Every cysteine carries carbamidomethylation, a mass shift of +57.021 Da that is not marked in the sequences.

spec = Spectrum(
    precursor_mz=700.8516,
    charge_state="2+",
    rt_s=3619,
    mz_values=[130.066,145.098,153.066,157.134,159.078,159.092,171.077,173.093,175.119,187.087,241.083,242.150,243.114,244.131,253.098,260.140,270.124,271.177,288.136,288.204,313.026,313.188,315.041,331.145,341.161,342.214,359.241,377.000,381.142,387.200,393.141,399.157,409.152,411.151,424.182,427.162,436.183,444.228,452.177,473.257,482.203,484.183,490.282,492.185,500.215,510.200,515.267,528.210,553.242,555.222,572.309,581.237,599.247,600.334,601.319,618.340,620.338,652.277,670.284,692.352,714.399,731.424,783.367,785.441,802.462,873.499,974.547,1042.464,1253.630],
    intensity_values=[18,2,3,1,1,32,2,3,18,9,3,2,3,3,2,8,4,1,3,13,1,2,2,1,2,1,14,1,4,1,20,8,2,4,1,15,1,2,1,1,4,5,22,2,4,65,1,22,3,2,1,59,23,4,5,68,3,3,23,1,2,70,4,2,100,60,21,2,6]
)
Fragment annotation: 175.119 is y1 +R, 288.204 is y2 +I, 359.241 is y3 +A, 490.282 is y4 +M, 618.340 is y5 +Q, 731.424 is y6 +I, 802.462 is y7 +A, 873.499 is y8 +A, 974.547 is y9 +T, 241.083 is b2 +[Gln->pyro-Glu]-QE, 427.162 is b3 +W, 528.210 is b4 +T, 599.247 is b5 +A, 670.284 is b6 +A, 783.367 is b7 +I, 1042.464 is b9 +QM, 271.177 is y2-17, 342.214 is y3-17, 473.257 is y4-17, 601.319 is y5-17, 714.399 is y6-17, 785.441 is y7-17, 572.309 is y10-17^2, 409.152 is b3-18, 510.200 is b4-18, 581.237 is b5-18, 652.277 is b6-18, 500.215 is a4, 145.098 is int(TA-28), 173.093 is int(TA), 242.150 is int(IQ), 244.131 is int(TAA), 260.140 is int(WT-28), 270.124 is int(WT-18), 288.136 is int(WT), 313.188 is int(AIQ), 331.145 is int(QMA), 444.228 is int(AIQM), 159.092 is imm W
Candidate peptides:
#1 [Gln->pyro-Glu]-QEWTAAIQMAIR [0.99]
Precursor mass error: -2.3 ppm; Share of listed intensity explained: 85%; Cleavages seen: 10 of 11; From protein: Differentially expressed in FDCP 6 homolog (DEF6, Q9H4E7); Measured neutral mass: 1399.689 Da; Residues the ladder does not order: Q1-E2

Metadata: The specimen is from Homo sapiens. Digest: trypsin. Fragmentation | HCD.